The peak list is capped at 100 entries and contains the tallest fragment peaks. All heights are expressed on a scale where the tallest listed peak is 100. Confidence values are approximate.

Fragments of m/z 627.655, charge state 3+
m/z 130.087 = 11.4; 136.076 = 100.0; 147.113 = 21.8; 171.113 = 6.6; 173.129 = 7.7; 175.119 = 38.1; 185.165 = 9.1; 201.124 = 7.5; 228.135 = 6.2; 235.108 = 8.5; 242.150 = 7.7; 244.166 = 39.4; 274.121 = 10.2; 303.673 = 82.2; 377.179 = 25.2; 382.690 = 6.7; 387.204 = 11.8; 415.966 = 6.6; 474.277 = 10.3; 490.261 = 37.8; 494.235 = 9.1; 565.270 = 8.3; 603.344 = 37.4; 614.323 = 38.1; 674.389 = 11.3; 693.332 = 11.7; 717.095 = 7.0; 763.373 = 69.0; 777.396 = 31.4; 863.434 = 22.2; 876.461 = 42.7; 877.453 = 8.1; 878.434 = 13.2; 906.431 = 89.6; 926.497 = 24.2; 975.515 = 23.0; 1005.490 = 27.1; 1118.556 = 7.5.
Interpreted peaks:
136.076  Imm-Y
906.431  b7
763.373  y6
876.461  y7
614.323  b5
175.119  y1
490.261  y4
603.344  y5
777.396  b6
1005.490  b8
377.179  y3
975.515  y8
878.434  a7
387.204  b3
274.121  int LC[Carbamidomethyl]
173.129  int IS-CO
201.124  int IS
228.135  int IN
Top hit: RETINYEVLC[Carbamidomethyl]LISDR
Posterior probability: 0.99
Modified residues: carbamidomethylation on C10
Molecular formula: C80H133N23O27S
Monoisotopic mass: 1879.9462 Da
Intensity explained: 66%
Cleavages seen: 10 of 14
Source protein: Alanine racemase (alr, Q8DSF4)
Position in protein: 347-361
Protein's organism: Streptococcus mutans
Measured neutral mass: 1879.943 Da
Order not fixed by the main ion series: R1-T3, I4-N5, S13-D14
Probably mixed in: NHELAQAVIQMGSSSDYTVVMPK, 4+, precursor 627.06. Ions: y1 147.113, y2 244.166, y4 474.277, b4 494.235, b5 565.270, y6 674.389, b6 693.332, b8 863.434

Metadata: Source species: Streptococcus mutans serotype C. The sample: material: cytoplasmic membrane; medium: Terleckyj defined medium; genotype: wild type. Proteolysis was carried out with trypsin. Note that the instrument was Q Exactive HF.